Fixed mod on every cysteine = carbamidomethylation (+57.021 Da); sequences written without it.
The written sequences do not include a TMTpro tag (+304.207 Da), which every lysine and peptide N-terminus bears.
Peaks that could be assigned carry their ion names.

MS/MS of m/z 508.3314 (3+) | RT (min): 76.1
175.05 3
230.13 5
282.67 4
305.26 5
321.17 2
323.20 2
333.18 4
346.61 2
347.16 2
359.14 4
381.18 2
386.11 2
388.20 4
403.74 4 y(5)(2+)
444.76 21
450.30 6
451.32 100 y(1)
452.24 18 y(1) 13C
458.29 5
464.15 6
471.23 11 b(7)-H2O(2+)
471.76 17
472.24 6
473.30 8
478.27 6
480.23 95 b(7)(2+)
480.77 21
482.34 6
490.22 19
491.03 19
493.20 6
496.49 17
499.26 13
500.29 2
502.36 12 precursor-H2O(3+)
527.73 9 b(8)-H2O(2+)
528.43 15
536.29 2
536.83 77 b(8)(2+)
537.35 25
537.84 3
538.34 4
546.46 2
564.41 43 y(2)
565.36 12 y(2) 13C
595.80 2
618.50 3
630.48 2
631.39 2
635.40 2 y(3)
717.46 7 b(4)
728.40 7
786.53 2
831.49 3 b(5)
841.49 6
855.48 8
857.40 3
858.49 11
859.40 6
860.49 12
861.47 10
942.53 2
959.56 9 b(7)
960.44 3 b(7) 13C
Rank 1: LSIVNGAIK, confident
Precursor mass error: -1.0 ppm | Explained intensity: 54% | Bonds covered: 5 of 8 | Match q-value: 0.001 | Organism: Streptomyces formicae | Order taken from the database: L1-V4

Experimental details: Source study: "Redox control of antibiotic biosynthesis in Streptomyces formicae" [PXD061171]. Sample source (organism): Streptomyces formicae. Conditions of this sample: material: whole-cell biomass; medium: SFM agar; time: 5 days growth. Protease for the digest: trypsin. Setup: Orbitrap Eclipse, CID. Fragment masses are of low resolution, good to about 0.5 m/z.